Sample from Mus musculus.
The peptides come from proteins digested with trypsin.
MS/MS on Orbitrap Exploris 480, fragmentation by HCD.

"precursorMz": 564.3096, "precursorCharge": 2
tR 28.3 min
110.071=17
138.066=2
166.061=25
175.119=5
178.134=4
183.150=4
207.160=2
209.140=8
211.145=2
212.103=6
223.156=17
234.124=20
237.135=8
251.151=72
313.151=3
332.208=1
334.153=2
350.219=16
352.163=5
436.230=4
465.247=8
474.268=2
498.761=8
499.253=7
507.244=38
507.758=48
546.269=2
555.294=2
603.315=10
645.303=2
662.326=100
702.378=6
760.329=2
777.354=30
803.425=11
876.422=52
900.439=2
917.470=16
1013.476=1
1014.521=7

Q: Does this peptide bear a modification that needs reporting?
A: No reportable modification.

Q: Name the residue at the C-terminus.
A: R, arginine.

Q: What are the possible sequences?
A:
* IPNTVEEAVR 0.99

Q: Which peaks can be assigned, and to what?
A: y8 917.47, y7 803.43, y5 603.32, y9-H2O++ 498.76, y9 1014.52, y9-NH3++ 499.25, y6 702.38, y1 175.12, a2 183.15, PNT internal 313.15, y4 474.27, b2 211.15, y8-NH3 900.44
Another precursor seems to contribute: LHVDPENFR (2+, m/z 563.79): b2 251.15, b3 350.22, y3 436.23, b4 465.25, y5 662.33, y6 777.35, y7 876.42, y8 1013.48